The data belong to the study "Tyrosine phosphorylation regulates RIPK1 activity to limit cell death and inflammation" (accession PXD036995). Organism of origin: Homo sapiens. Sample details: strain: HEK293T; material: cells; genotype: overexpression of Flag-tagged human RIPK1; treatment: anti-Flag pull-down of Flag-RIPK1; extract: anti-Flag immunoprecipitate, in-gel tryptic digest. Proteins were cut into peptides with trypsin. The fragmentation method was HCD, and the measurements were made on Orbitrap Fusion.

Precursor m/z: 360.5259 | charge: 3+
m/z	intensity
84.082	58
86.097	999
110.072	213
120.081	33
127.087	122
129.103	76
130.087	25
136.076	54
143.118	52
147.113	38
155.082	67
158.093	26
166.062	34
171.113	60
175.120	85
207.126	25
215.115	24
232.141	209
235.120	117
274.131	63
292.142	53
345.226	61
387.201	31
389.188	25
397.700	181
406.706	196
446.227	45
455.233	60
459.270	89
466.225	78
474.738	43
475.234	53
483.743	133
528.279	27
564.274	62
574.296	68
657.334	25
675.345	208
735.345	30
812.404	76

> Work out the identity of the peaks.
{"175.120": "y1 +R", "232.141": "y2 +G", "345.226": "y3 +I", "459.270": "y4 +N", "574.296": "y5 +D", "675.345": "y6 +T", "812.404": "y7 +H", "406.706": "y7++", "455.233": "y8++ +P", "483.743": "y9++ +G", "171.113": "b2 +LG", "735.345": "b7", "158.093": "y1-NH3", "215.115": "y2-NH3", "657.334": "y6-H2O", "397.700": "y7-H2O++", "446.227": "y8-H2O++", "474.738": "y9-H2O++", "475.234": "y9-NH3++", "143.118": "a2", "127.087": "internal GP-CO", "155.082": "internal GP", "207.126": "internal PH-CO", "235.120": "internal PH", "292.142": "internal GPH", "86.097": "immonium L/I", "110.072": "immonium H"}

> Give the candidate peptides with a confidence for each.
LGPHTDNIGR
Confidence in the match: secure

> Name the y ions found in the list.
y1, y2, y3, y4, y5, y6, y7, y8 and y9.

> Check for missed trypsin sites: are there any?
No site was missed.

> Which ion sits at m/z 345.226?
The peak at m/z 345.226 is the ion y3, which here means the last 3 residues (IGR), charge 1+.